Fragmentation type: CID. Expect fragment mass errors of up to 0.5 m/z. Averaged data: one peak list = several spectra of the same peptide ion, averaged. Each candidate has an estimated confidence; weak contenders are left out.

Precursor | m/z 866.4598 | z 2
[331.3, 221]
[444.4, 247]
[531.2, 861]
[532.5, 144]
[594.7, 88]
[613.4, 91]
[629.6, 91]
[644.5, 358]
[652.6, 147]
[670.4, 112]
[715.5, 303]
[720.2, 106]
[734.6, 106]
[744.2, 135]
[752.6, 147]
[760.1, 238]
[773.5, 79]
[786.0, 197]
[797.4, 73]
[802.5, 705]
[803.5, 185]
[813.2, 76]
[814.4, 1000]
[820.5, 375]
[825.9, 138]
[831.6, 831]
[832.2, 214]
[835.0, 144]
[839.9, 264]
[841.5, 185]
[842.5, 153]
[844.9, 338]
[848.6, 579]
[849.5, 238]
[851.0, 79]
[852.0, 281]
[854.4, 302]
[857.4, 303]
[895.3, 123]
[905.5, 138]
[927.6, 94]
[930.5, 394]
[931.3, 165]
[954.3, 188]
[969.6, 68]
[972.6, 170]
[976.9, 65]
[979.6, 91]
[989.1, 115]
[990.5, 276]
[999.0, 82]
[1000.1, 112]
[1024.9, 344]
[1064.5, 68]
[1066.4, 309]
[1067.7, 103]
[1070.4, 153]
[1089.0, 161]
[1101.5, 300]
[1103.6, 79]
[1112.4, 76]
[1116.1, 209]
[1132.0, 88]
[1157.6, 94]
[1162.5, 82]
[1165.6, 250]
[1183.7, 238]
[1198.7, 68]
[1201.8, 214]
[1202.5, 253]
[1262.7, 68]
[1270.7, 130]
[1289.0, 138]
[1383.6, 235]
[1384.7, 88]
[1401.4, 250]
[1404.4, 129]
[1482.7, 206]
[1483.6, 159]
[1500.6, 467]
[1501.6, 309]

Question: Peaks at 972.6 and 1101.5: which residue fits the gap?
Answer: The gap equals 128.9 and corresponds to glutamate (E), which has a residue mass of 129.0.

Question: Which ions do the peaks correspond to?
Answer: 331.3 (y3) | 444.4 (y4) | 531.2 (y5) | 644.5 (y6) | 715.5 (y7) | 802.5 (y8) | 972.6 (y10) | 1101.5 (y11) | 752.6 (y15++) | 760.1 (b7) | 930.5 (b9) | 1500.6 (b15) | 1198.7 (y12-H2O) | 1070.4 (b11-H2O) | 1270.7 (b13-H2O) | 1383.6 (b14-H2O) | 1482.7 (b15-H2O) | 857.4 (precursor-H2O++) | 803.5 (y8 M+1) | 1384.7 (b14-H2O M+1) | 1483.6 (b15-H2O M+1) | 1501.6 (b15 M+1)

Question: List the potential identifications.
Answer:
1. VEVSTDEVASAISLVGR (0.99)

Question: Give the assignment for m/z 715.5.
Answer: m/z 715.5 is labelled y7, which refers to the last 7 residues (AISLVGR), charge 1+.

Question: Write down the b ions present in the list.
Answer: b7, b9 and b15.

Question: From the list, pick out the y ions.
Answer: y3, y4, y5, y6, y7, y8, y10, y11 and y15.